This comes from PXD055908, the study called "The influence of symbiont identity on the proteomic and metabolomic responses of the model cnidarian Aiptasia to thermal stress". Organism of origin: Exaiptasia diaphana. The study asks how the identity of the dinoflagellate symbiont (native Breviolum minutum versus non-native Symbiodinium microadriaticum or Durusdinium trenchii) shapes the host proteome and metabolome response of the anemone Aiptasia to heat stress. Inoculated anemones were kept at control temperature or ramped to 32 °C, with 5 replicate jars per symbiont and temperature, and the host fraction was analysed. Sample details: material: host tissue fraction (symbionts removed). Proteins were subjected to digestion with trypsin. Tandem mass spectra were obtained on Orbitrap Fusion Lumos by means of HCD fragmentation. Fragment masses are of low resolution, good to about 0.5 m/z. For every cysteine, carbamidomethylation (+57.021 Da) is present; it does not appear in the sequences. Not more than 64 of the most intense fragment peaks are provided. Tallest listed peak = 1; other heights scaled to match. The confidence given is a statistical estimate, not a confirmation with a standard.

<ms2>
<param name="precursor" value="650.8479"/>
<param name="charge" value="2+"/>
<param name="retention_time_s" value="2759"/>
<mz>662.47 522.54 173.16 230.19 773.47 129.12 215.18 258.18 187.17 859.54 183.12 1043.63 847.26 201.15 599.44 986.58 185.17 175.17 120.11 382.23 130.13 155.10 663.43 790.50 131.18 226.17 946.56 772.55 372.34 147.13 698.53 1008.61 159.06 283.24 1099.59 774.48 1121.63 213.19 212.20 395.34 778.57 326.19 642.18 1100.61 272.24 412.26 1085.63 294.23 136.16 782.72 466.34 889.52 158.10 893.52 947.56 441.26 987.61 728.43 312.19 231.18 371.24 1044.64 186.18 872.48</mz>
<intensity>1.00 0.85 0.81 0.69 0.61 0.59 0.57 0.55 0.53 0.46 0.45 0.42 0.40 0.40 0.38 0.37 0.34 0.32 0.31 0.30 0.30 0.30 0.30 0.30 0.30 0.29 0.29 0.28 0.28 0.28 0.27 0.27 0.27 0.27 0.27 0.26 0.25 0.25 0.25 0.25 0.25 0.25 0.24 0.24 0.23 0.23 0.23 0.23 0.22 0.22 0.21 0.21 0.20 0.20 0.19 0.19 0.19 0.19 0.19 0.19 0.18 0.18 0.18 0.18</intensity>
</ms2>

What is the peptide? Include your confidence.
(ac)-SAGPGVQPVATFK
Confidence in the match: near certain

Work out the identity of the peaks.
y1 (147.13); y2 (294.23); y3 (395.34); y4 (466.34); y6 (662.47); y7 (790.50); y8 (889.52); y9 (946.56); y10 (1043.63); y10++ (522.54); b2 (201.15); b3 (258.18); b5 (412.26); y1-H2O (129.12); b2-H2O (183.12); a2 (173.16); a3 (230.19); p-H2O++ (642.18); F immonium (120.11); y6 iso1 (663.43); y9 iso1 (947.56); y10 iso1 (1044.64)

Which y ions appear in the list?
y1, y2, y3, y4, y6, y7, y8, y9 and y10.